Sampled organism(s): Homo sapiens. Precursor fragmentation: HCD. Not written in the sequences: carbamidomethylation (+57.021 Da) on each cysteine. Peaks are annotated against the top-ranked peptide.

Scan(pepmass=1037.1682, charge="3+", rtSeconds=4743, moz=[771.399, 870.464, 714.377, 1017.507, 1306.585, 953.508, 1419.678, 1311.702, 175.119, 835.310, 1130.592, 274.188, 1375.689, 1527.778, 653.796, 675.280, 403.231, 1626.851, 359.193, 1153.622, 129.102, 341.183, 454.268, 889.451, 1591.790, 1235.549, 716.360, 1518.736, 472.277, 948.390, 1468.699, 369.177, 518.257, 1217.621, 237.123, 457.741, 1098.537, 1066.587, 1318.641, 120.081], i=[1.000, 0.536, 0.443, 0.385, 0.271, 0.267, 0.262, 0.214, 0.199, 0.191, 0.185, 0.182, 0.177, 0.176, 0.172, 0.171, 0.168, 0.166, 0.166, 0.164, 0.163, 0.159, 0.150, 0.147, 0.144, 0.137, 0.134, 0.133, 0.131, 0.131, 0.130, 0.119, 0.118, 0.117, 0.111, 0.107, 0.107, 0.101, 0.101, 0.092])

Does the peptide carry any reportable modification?
Yes, as follows: oxidation on M21.

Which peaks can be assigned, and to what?
175.119	y(1)
274.188	y(2)
341.183	b(4)-H2O
359.193	b(4)
369.177	int(GPVD)
403.231	y(3)
454.268	b(5)-H2O
472.277	b(5)
518.257	y(4)
653.796	b(12)²⁺
714.377	y(6)
771.399	y(7)
870.464	y(8)
889.451	b(8)
953.508	y(9)-CH4SO
1017.507	y(9)
1066.587	y(10)-CH4SO
1130.592	y(10)
1153.622	y(11)-CH4SO
1217.621	y(11)
1235.549	b(11)
1306.585	b(12)
1311.702	y(13)-CH4SO
1375.689	y(13)
1419.678	b(13)
1518.736	b(14)
1527.778	y(15)-CH4SO
1591.790	y(15)

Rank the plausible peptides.
SGLTLCKEGCEAIVDTGTSLM[+15.9949]VGPVDEVR
ID confidence: 99%

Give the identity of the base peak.
The ion y(7) gives the peak at m/z 771.399; it corresponds to the last 7 residues (GPVDEVR), charge 1+.

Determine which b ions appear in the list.
b4, b5, b8, b11, b12, b13 and b14.

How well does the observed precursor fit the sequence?
Calculated m/z 1037.1665 implies an error of +1.6 ppm.

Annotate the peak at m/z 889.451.
Peak m/z 889.451 -> b(8): the first 8 residues (SGLTLCKE), charge 1+.